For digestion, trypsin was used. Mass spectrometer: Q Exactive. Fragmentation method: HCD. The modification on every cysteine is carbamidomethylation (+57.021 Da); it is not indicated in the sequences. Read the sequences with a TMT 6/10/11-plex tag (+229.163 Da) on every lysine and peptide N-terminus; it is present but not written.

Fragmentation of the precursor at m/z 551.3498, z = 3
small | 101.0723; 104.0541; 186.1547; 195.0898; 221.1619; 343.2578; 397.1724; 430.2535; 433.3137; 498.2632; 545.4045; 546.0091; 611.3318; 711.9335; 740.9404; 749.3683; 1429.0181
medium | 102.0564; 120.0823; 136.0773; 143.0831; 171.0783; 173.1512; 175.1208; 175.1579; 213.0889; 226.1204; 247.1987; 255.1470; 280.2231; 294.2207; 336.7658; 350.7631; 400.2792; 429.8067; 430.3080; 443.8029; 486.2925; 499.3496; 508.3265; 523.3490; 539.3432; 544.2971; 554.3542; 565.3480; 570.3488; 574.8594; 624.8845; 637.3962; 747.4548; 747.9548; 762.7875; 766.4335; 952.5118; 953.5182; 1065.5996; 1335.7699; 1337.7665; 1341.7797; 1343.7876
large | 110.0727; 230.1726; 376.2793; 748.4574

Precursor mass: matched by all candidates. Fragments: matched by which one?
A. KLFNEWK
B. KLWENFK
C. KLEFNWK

(B)
The counts of b and y ions that match are 5 for A, 11 for B and 5 for C.

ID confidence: 99%
Marked peaks:
m/z 102.0564: imm. E
m/z 120.0823: imm. F
m/z 230.1726: whole tag
m/z 294.2207: b1^2
m/z 350.7631: b2^2
m/z 376.2793: y1
m/z 443.8029: b3^2
m/z 508.3265: b4^2
m/z 523.3490: y2
m/z 565.3480: b5^2
m/z 637.3962: y3
m/z 766.4335: y4
m/z 952.5118: y5
m/z 953.5182: y5 isotope
m/z 1065.5996: y6